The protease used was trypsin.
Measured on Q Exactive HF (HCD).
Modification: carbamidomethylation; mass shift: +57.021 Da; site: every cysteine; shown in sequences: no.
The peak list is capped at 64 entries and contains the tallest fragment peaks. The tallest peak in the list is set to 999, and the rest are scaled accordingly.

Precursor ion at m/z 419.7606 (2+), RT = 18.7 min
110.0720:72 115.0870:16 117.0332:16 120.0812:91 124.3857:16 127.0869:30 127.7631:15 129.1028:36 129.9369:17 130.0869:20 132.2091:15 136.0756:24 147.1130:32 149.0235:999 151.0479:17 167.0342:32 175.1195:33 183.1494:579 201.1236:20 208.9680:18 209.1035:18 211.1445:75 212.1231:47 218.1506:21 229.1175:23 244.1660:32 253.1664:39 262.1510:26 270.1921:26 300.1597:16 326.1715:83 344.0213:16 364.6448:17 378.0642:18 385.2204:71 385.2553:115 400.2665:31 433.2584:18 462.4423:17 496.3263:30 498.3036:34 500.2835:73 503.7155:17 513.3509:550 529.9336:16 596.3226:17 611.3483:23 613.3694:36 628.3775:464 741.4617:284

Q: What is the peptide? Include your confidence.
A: PLDLRPK [99%]

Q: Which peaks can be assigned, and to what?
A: 147.1130: y1+, 244.1660: y2+, 400.2665: y3+, 513.3509: y4+, 628.3775: y5+, 741.4617: y6+, 211.1445: b2+, 326.1715: b3+, 129.1028: y1-H2O+, 130.0869: y1-NH3+, 496.3263: y4-NH3+, 611.3483: y5-NH3+, 183.1494: a2+, 201.1236: internal-LD-CO, 229.1175: internal-LD, 270.1921: internal-LR, 385.2204: internal-DLR, 498.3036: internal-LDLR

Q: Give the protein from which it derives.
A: Large ribosomal subunit protein uL29 (RPL35, P42766), residues 80 to 86.

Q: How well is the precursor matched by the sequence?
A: We calculate m/z 419.7609, so the error is -0.7 ppm.

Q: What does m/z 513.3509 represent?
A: m/z 513.3509 is labelled y4+, which refers to the last 4 residues (LRPK), charge 1+.

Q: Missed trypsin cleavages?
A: Count: 0.